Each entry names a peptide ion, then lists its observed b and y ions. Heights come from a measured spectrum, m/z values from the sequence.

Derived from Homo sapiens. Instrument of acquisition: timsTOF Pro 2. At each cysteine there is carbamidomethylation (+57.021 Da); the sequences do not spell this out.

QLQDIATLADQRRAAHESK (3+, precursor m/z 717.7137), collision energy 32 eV
370.208 88 b3
541.794 78 y9 2+
741.892 61 y13 2+
777.411 82 y14 2+
833.953 58 y15 2+
891.466 69 y16 2+
894.977 48 b16 2+
955.496 96 y17 2+
1003.014 100 b18 2+
1069.552 37 b10

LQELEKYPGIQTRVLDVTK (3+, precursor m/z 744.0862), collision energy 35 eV
248.160 79 y2
347.229 55 y3
371.193 34 b3
462.256 51 y4
613.319 36 b5
663.891 90 y12 2+
741.414 54 b6
745.422 54 y13 2+
809.470 91 y14 2+
830.509 61 y7
873.991 72 y15 2+
904.477 74 b7
930.533 100 y16 2+
942.515 70 b16 2+
992.049 77 b17 2+
995.054 87 y17 2+
1042.573 67 b18 2+
1059.084 61 y18 2+
1326.774 49 y12
1400.742 38 b12
1489.837 46 y13

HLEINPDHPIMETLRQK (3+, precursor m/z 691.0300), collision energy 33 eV
251.150 29 b2
380.193 24 b3
431.272 25 y3
478.733 60 b8 2+
493.277 12 b4
509.789 34 y8 2+
527.259 24 b9 2+
544.357 26 y4
583.801 68 b10 2+
607.320 25 b5
645.404 30 y5
649.322 30 b11 2+
713.843 33 b12 2+
764.367 39 b13 2+
774.447 100 y6
819.400 45 b7
956.458 26 b8

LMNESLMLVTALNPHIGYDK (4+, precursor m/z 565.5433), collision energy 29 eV
415.214 96 y7 2+
472.235 71 y8 2+
482.225 55 y4
528.777 73 y9 2+
575.249 61 b5
595.309 61 y5
614.820 59 y11 2+
664.354 70 y12 2+
688.333 13 b6
720.896 100 y13 2+
732.367 49 y6
819.374 18 b7
829.420 35 y7
886.474 84 y16 2+
932.458 33 b8
943.463 65 y8
950.995 50 y17 2+
999.513 58 b18 2+
1056.547 35 y9
1127.584 5 y10
1228.632 40 y11

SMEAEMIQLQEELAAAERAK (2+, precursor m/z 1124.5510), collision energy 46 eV
419.159 49 b4
503.294 70 y4
574.331 69 y5
679.243 100 b6
716.405 77 y7
792.327 60 b7
829.489 39 y8
920.385 27 b8
1215.633 40 y11
1456.775 51 y13
1569.859 53 y14

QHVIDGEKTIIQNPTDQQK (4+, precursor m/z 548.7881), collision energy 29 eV
358.682 100 y6 2+
365.193 63 b3
415.704 68 y7 2+
504.759 63 b9 2+
518.257 84 y4
561.301 67 b10 2+
617.843 43 b11 2+
619.305 65 y5
707.388 17 y12 2+
716.357 98 y6
779.368 78 b7
830.400 24 y7
907.463 6 b8
1008.511 39 b9